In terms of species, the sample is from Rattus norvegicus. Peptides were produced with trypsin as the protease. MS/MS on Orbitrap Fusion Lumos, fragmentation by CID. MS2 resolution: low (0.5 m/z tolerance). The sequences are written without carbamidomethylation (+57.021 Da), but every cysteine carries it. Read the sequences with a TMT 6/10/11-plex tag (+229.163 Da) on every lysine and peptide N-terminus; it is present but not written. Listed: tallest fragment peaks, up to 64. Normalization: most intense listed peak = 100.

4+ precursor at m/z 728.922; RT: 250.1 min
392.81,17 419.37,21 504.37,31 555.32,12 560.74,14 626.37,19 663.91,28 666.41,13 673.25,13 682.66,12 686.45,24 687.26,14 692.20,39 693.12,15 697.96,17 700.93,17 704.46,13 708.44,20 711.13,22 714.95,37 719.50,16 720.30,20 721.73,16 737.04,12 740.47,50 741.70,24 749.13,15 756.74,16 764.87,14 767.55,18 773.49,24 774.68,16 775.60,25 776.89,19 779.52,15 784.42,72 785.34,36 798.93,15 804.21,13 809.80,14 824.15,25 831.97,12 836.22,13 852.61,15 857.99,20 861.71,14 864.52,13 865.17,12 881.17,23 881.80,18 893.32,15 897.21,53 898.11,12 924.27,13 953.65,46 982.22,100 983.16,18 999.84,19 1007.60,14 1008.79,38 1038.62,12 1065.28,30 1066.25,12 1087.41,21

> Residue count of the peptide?
Residue count: 25.

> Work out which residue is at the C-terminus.
That is arginine (R).

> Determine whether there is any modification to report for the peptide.
No modifications to list.

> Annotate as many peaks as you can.
555.32 b3; 626.37 b4; 740.47 b6; 767.55 y13++; 775.60 b14++; 784.42 y6; 785.34 y6 iso1; 897.21 y15++; 953.65 y16++; 982.22 y17++; 1007.60 b9; 1008.79 b18++; 1038.62 y18++; 1065.28 b19++; 1087.41 y19++

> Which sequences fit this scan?
  LVLAGGPLGIMQAVLDHTIPYLHVR, probability 0.99

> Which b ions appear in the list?
b3, b4, b6, b9, b14, b18 and b19.

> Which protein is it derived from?
Isovaleryl-CoA dehydrogenase, mitochondrial (Ivd, P12007), residues 286 to 310.